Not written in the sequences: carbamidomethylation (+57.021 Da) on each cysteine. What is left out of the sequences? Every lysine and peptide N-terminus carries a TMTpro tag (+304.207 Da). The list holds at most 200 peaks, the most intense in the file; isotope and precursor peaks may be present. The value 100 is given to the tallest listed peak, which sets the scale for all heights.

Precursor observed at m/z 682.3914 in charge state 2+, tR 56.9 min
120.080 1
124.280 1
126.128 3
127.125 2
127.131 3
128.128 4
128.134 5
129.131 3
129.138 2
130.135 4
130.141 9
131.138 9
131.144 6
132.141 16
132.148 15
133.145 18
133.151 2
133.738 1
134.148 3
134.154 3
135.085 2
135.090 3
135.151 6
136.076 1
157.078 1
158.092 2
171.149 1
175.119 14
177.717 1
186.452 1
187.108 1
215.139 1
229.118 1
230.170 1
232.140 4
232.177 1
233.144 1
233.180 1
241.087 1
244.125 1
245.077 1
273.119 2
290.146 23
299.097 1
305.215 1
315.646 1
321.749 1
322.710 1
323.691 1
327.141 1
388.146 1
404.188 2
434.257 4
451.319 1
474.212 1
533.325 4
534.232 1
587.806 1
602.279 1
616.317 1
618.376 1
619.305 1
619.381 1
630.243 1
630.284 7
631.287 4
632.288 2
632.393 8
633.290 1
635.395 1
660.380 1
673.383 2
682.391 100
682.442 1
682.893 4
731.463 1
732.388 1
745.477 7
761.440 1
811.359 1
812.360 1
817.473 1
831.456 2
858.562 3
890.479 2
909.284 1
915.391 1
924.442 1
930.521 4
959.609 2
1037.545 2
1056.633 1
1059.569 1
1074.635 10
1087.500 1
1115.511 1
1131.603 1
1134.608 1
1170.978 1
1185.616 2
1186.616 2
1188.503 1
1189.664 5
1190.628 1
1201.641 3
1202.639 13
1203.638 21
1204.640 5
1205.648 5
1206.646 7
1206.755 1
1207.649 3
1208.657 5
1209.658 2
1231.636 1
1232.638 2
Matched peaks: y_1 (175.119), y_2 (290.146), y_5 (619.305), y_6 (732.388), y_7 (831.456), y_8 (930.521), b_1 (434.257), b_2 (533.325), b_3 (632.393), b_4 (745.477), b_5 (858.562), b_6 (959.609), b_7 (1074.635), b_8 (1189.664), y_1-17 (158.092), y_2-17 (273.119), y_3-17 (388.146), y_5-17 (602.279), b_7-18 (1056.633), p-18^2+ (673.383), p^2+ (682.391), int(LT) (215.139), tag ion (305.215), reporter ion (126.128), reporter ion (127.125), reporter ion (127.131), reporter ion (128.128), reporter ion (128.134), reporter ion (129.131), reporter ion (129.138), reporter ion (130.135), reporter ion (130.141), reporter ion (131.138), reporter ion (131.144), reporter ion (132.141), reporter ion (132.148), reporter ion (133.145), reporter ion (133.151), reporter ion (134.148), reporter ion (134.154), reporter ion (135.151), p^2+ isotope (682.893)
ID: EVVLLTDDR
Reliability: 99%
Monoisotopic mass: 1362.7679 Da
Cleavages seen: 8 of 8
Order not shown by the fragments: none

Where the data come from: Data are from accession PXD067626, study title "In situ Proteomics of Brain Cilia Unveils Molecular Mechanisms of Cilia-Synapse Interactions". The sample under study is from Mus musculus. Proximity biotinylation with an Arl13b-TurboID knock-in mouse was used to map the proteome of primary cilia in brain and compare it with kidney cilia. Streptavidin-enriched biotinylated proteins from TurboID and control tissues were quantified by multiplexed TMTpro proteomics after high-pH fractionation. Recorded for this sample: extract: streptavidin-enriched biotinylated proteins; fraction: fraction 2. Enzymatic digestion was performed using trypsin. Fragmentation: HCD.